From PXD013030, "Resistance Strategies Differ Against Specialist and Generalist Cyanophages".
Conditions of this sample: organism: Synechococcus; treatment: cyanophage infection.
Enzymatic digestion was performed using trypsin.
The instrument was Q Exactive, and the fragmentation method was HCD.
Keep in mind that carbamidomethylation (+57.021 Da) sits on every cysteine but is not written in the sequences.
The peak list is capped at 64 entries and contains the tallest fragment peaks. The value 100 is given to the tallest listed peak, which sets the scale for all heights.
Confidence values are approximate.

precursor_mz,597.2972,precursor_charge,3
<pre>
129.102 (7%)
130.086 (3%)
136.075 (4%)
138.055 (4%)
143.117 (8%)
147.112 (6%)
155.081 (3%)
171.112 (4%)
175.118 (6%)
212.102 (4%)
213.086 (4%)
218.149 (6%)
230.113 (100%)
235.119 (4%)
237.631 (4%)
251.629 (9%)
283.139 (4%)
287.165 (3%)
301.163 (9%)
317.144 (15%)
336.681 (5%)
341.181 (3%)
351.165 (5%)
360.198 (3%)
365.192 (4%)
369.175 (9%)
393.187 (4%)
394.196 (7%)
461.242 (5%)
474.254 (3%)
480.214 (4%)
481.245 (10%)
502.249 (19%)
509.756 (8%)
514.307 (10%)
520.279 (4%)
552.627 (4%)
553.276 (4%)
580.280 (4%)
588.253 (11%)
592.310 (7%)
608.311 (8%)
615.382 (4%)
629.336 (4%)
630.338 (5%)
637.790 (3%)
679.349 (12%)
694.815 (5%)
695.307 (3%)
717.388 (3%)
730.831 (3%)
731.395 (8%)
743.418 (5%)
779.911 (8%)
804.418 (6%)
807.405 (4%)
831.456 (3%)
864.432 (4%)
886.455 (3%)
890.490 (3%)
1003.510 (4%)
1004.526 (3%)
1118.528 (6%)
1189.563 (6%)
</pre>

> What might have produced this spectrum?
* HVQHVADGNTDVDAIAK (99%)

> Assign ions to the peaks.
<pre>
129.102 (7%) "y1-H2O"
130.086 (3%) "y1-NH3"
136.075 (4%) "unassigned"
138.055 (4%) "unassigned"
143.117 (8%) "unassigned"
147.112 (6%) "y1"
155.081 (3%) "unassigned"
171.112 (4%) "unassigned"
175.118 (6%) "unassigned"
212.102 (4%) "unassigned"
213.086 (4%) "unassigned"
218.149 (6%) "y2"
230.113 (100%) "unassigned"
235.119 (4%) "unassigned"
237.631 (4%) "unassigned"
251.629 (9%) "b4^2"
283.139 (4%) "unassigned"
287.165 (3%) "unassigned"
301.163 (9%) "b5^2"
317.144 (15%) "unassigned"
336.681 (5%) "b6^2"
341.181 (3%) "unassigned"
351.165 (5%) "unassigned"
360.198 (3%) "unassigned"
365.192 (4%) "b3"
369.175 (9%) "unassigned"
393.187 (4%) "unassigned"
394.196 (7%) "b7^2"
461.242 (5%) "unassigned"
474.254 (3%) "a4"
480.214 (4%) "unassigned"
481.245 (10%) "unassigned"
502.249 (19%) "b4"
509.756 (8%) "unassigned"
514.307 (10%) "unassigned"
520.279 (4%) "unassigned"
552.627 (4%) "unassigned"
553.276 (4%) "unassigned"
580.280 (4%) "unassigned"
588.253 (11%) "unassigned"
592.310 (7%) "unassigned"
608.311 (8%) "unassigned"
615.382 (4%) "unassigned"
629.336 (4%) "unassigned"
630.338 (5%) "unassigned"
637.790 (3%) "unassigned"
679.349 (12%) "unassigned"
694.815 (5%) "b13^2"
695.307 (3%) "unassigned"
717.388 (3%) "unassigned"
730.831 (3%) "unassigned"
731.395 (8%) "y7"
743.418 (5%) "unassigned"
779.911 (8%) "unassigned"
804.418 (6%) "unassigned"
807.405 (4%) "unassigned"
831.456 (3%) "unassigned"
864.432 (4%) "unassigned"
886.455 (3%) "unassigned"
890.490 (3%) "unassigned"
1003.510 (4%) "y10"
1004.526 (3%) "unassigned"
1118.528 (6%) "y11"
1189.563 (6%) "y12"
</pre>

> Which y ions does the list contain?
y1, y2, y7, y10, y11 and y12.

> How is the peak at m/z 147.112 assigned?
The ion y1 accounts for m/z 147.112: the last residue (K), charge 1+.

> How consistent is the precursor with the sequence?
theoretical_mz=597.2991; error=-3.2 ppm.

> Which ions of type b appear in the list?
b3, b4, b5, b6, b7 and b13.